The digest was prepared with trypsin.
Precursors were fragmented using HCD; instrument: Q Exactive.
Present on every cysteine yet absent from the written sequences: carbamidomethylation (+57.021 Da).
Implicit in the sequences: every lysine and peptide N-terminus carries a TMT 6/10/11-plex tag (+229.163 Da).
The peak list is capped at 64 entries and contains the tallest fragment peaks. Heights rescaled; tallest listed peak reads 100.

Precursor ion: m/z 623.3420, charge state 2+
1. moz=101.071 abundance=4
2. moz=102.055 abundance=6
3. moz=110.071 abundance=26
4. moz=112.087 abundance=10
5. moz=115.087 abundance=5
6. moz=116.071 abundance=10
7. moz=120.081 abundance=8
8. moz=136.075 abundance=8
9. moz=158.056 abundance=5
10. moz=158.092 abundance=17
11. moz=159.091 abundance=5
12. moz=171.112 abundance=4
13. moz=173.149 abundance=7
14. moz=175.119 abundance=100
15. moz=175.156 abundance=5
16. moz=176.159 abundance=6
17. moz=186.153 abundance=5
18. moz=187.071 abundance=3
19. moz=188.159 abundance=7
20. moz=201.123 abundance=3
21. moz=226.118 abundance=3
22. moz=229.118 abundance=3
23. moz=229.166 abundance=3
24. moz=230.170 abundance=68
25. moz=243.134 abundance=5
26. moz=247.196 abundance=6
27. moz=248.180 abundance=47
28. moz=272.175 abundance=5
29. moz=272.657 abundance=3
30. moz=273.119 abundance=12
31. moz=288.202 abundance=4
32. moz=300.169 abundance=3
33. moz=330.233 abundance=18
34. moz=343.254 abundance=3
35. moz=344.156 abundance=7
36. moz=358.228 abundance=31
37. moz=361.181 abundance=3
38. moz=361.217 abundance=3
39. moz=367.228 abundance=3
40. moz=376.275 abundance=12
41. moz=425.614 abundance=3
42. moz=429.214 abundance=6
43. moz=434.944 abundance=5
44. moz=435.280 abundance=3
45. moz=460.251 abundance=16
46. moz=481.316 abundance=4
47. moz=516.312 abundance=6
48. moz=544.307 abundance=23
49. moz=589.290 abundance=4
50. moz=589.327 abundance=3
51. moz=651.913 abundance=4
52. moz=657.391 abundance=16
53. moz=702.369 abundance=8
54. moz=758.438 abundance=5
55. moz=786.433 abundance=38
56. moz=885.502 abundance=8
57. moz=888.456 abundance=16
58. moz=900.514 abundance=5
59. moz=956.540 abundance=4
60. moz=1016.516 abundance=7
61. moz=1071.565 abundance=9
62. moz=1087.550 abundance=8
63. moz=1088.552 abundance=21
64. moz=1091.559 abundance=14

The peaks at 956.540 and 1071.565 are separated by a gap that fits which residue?
Observed difference: 115.025. Matching residue: aspartate (D). Residue mass: 115.027.

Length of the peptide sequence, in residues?
Length: 8 residues.

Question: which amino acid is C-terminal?
Arginine (R)

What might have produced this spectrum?
  QWLEVADR [secure]

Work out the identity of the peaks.
175.119 = y1; 361.181 = y3; 460.251 = y4; 589.290 = y5; 888.456 = y7; 358.228 = b1; 544.307 = b2; 657.391 = b3; 786.433 = b4; 885.502 = b5; 956.540 = b6; 1071.565 = b7; 158.092 = y1-17; 273.119 = y2-17; 344.156 = y3-17; 330.233 = a1; 516.312 = a2; 758.438 = a4; 171.112 = internal-VA; 187.071 = internal-AD; 201.123 = internal-EV-28; 229.118 = internal-EV; 243.134 = internal-LE; 272.175 = internal-WL-28; 300.169 = internal-WL; 429.214 = internal-WLE; 101.071 = imm(Q); 102.055 = imm(E); 112.087 = imm(R-17); 159.091 = imm(W); 230.170 = intact tag

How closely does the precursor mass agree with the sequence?
The computed m/z is 623.3431; the error is therefore -1.7 ppm.

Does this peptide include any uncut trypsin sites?
It has none.

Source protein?
Protein-glucosylgalactosylhydroxylysine glucosidase (Pgghg, Q8BP56), residues 465 to 472.

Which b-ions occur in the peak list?
b1, b2, b3, b4, b5, b6 and b7.